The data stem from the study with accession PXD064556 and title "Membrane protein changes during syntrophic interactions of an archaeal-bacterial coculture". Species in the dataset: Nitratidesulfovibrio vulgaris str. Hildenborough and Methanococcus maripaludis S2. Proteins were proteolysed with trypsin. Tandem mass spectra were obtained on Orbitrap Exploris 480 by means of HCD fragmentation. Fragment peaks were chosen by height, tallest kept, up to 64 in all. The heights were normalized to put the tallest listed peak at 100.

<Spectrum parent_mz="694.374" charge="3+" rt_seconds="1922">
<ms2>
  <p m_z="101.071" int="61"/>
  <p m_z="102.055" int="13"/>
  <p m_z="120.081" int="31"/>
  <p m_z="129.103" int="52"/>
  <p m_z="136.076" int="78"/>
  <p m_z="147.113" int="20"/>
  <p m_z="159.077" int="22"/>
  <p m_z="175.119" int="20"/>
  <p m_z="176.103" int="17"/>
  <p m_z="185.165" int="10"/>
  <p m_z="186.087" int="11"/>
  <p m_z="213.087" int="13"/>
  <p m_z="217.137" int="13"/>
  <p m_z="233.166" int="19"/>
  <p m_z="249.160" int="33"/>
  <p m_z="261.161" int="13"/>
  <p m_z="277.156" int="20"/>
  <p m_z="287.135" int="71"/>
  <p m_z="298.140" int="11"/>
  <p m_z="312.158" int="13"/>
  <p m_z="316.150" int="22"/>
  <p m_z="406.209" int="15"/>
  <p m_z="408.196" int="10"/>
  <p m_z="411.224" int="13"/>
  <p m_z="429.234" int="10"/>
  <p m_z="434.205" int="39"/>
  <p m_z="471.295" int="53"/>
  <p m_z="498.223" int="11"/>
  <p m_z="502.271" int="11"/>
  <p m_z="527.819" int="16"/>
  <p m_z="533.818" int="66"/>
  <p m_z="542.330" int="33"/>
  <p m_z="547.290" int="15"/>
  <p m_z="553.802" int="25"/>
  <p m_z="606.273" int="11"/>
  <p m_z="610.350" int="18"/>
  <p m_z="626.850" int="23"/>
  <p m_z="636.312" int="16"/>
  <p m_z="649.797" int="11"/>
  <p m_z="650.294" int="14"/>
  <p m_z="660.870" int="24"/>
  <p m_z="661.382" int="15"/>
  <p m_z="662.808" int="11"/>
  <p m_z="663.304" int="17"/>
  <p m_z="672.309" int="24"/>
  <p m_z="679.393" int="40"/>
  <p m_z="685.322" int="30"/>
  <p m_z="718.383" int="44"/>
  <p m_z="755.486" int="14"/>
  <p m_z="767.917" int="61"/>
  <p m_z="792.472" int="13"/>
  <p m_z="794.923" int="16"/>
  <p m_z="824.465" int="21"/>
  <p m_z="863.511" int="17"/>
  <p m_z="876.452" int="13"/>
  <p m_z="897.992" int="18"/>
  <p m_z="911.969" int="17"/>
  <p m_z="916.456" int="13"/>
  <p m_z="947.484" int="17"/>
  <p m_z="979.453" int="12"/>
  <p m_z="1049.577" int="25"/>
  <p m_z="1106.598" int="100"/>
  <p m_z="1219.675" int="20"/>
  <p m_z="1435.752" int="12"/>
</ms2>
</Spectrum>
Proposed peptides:
#1 TGQFIVDTIGGEAIHAPNIK, 99%
Modified residues: none; Formula: C93H149N25O29; Theoretical neutral mass: 2080.0953 Da; Intensity explained: 60%; Bonds covered: 15 of 19; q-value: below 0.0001; Protein match: Coenzyme F420 hydrogenase subunit alpha (frcA, Q6LZ09); Location: 136-155; Protein's organism: Methanococcus maripaludis; Order not shown by the fragments: T1-G2, G11-E12, P17-I19
Fragment annotation: 101.07 imm Q, 102.06 imm E, 120.08 imm F, 129.10 y1-18, 147.11 y1, 159.08 b2, 186.09 GQ internal, 233.17 FI-28 internal, 261.16 FI internal, 287.14 b3, 298.14 VDT-18 internal, 316.15 VDT internal, 406.21 a4, 429.23 IVDT internal, 434.21 b4, 471.30 y4, 542.33 y5, 547.29 b5, 553.80 y11(2+), 610.35 y12(2+), 660.87 y13(2+), 679.39 y6, 718.38 y14(2+), 767.92 y15(2+), 792.47 y7, 824.47 y16(2+), 863.51 y8, 897.99 y17(2+), 1049.58 y10, 1106.60 y11, 1219.68 y12, 1435.75 y14